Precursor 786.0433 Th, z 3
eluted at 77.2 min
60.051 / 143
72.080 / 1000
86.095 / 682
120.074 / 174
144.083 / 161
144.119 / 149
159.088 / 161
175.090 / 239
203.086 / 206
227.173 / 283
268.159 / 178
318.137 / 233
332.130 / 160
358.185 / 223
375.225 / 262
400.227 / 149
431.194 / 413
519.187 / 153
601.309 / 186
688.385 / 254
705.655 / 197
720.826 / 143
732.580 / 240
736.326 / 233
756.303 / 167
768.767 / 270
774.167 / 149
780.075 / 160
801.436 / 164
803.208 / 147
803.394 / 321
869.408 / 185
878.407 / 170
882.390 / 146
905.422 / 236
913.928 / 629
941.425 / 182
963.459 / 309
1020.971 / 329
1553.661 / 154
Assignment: VCLDVAEAQHAMDGLDWQGAVK
Est. probability: 0.90
Formula: C101H158N28O33S2
Calculated monoisotopic mass: 2355.0988 Da
Mass error: +4.0 ppm
Intensity explained: 55%
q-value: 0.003
Protein match: Protein usf (L484_011926, W9QIC5)
Location: 129-150
Precursor neutral mass: 2355.108 Da
Ions assigned:
imm(V) 72.080
imm(L/I) 86.095
a_2 175.090
b_2 203.086
int CLD 332.130
b_4 431.194
b_6 601.309
y_6 688.385
b_14++ 720.826
y_7 803.394
y_16-H2O++ 869.408
y_16++ 878.407
y_17-NH3++ 905.422
y_17++ 913.928
y_18++ 963.459
y_19++ 1020.971

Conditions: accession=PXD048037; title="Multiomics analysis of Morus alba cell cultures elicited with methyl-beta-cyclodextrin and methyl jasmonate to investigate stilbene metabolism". Biological source: Morus alba. The sample: material: suspension culture cells; extract: total protein, phenol extraction, tryptic digest. The sample was digested using trypsin. MS/MS on 6550 iFunnel Q-TOF LC/MS, fragmentation by CID.